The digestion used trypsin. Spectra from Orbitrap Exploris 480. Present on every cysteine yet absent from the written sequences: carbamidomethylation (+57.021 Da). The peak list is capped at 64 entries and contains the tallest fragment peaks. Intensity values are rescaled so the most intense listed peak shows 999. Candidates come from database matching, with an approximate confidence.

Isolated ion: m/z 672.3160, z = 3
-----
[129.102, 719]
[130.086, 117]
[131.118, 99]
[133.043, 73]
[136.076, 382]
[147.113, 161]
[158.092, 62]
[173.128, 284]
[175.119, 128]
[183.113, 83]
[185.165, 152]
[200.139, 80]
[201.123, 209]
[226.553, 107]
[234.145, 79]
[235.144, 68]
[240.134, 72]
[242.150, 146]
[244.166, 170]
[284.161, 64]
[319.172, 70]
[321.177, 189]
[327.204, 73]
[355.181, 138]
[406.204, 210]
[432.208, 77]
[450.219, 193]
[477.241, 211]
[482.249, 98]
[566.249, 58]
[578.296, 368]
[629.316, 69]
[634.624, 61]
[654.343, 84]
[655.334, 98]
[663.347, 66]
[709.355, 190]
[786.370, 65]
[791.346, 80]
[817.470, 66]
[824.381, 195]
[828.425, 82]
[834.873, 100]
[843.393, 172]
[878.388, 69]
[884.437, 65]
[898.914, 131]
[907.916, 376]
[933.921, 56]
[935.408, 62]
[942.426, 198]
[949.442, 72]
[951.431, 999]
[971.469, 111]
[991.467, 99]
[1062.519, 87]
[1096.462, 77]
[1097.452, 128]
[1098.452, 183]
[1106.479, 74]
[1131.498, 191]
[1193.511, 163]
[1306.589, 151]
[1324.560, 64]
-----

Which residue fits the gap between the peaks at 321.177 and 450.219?
The gap equals 129.042 and corresponds to glutamate (E), which has a residue mass of 129.043.

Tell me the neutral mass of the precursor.
2013.926 Da, found by subtracting 1.00728 from the m/z and multiplying the difference by 3.

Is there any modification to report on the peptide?
Modifications to report: none.

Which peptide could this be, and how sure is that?
LSENLRDYAEDMKESSK
Assignment confidence: secure

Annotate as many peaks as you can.
mz,ion
147.11,y1
234.15,y2
321.18,y3
450.22,y4
709.36,y6
355.18,y6++
824.38,y7
786.37,y13++
843.39,y14++
907.92,y15++
951.43,y16++
634.62,y16+++
201.12,b2
828.43,b7
1062.52,b9
1306.59,b11
129.10,y1-H2O
130.09,y1-NH3
432.21,y4-H2O
935.41,y8-H2O
834.87,y14-NH3++
898.91,y15-H2O++
942.43,y16-H2O++
183.11,b2-H2O
406.20,b7-NH3++
173.13,a2
136.08,imm. Y